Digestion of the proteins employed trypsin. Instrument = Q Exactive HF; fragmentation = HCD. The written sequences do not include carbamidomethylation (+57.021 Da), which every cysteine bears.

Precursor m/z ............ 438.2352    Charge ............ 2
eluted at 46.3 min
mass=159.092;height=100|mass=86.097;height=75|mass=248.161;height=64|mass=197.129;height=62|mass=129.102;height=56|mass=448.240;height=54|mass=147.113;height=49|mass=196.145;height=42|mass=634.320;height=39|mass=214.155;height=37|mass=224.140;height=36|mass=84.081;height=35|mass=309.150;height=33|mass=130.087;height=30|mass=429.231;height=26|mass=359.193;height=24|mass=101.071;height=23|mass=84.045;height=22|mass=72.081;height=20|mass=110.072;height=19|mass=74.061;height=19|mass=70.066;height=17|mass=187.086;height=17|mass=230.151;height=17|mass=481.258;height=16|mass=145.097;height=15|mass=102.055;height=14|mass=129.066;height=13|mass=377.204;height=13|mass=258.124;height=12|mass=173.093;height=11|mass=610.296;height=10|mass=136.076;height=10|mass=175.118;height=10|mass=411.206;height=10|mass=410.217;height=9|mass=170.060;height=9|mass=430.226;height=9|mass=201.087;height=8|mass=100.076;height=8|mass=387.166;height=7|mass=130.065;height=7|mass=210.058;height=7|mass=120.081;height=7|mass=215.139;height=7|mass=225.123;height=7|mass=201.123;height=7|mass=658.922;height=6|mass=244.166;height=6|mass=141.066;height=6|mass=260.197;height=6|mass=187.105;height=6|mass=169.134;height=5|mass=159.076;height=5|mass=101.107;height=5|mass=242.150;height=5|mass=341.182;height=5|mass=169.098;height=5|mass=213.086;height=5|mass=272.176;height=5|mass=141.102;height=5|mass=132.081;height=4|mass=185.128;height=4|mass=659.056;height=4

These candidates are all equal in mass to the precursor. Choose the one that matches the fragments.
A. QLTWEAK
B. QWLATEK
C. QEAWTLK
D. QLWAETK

Selected: D, QLWAETK. Ion matches (b and y): 3 for A, 3 for B, 2 for C and 6 for D.

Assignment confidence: 99%
Identified fragments: immonium W 159.092, immonium L/I 86.097, y2+ 248.161, y1-H2O+ 129.102, y4+ 448.240, y1+ 147.113, y5+ 634.320, a2+ 214.155, b2-H2O+ 224.140, immonium K-NH3 84.081, y5-NH3++ 309.150, y1-NH3+ 130.087, p-H2O++ 429.231, y3-H2O+ 359.193, a1+ 101.071, immonium E-H2O 84.045, immonium T 74.061, y2-H2O+ 230.151, b4-H2O+ 481.258, immonium E 102.055, y3+ 377.204, internal WA 258.124, internal AE-CO 173.093, b5-H2O+ 610.296, b3-NH3+ 411.206, b3-H2O+ 410.217, y4-H2O+ 430.226, internal AE 201.087, internal WAE 387.166, b2-NH3+ 225.123, immonium K 101.107, b2+ 242.150